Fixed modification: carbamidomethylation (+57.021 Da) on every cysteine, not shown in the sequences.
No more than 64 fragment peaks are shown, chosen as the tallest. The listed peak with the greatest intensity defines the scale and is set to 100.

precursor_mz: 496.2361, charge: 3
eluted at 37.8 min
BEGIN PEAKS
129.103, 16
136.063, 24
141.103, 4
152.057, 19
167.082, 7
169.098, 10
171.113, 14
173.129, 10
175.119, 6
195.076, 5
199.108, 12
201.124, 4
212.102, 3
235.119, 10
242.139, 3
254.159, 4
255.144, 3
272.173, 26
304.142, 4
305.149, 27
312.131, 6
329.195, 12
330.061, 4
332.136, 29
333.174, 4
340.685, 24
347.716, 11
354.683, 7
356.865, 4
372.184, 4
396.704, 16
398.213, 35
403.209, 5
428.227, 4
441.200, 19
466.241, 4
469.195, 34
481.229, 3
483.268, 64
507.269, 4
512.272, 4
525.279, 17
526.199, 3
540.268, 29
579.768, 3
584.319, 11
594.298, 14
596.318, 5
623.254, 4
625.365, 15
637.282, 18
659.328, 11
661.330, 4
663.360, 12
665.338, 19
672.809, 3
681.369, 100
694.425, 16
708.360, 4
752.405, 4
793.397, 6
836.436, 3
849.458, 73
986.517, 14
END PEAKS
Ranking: {"VS[+79.9663]PHHPAPTPNPR": 0.99}
Formula: C62H96N21O20P
Precursor error: -0.9 ppm
Share of listed intensity explained: 46%
Backbone bonds with an ion: 8 of 12
Protein match: Runt-related transcription factor 1 (RUNX1, Q01196)
Location: 211-223
Taxon: Homo sapiens
Observed mass: 1485.686 Da
Annotated peaks:
- 681.37: y(6)
- 849.46: y(8)
- 483.27: y(4)
- 540.27: b(5)-H3PO4
- 272.17: y(2)
- 986.52: y(9)
- 171.11: int(PT-CO)
- 199.11: int(PT)
- 663.36: y(6)-H2O
- 584.32: y(5)
- 169.10: b(2)-H3PO4
- 235.12: int(PH)
- 354.68: b(7)-H3PO4++
- 175.12: y(1)
- 403.21: b(4)-H3PO4
- 466.24: y(4)-NH3
- 752.41: y(7)
- 708.36: b(7)-H3PO4
- 242.14: y(4)++
- 255.14: y(2)-NH3
- 212.10: int(PN)

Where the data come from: Sampled organism(s): Homo sapiens. Experimental condition: strain: Nalm-6; material: leukaemia cells isolated from co-culture; health: acute lymphoblastic leukaemia; medium: RPMI 1640 with 10% FBS; extract: phosphopeptides (TiO2 enrichment). Proteins were cut into peptides with trypsin. Which instrument? Q Exactive.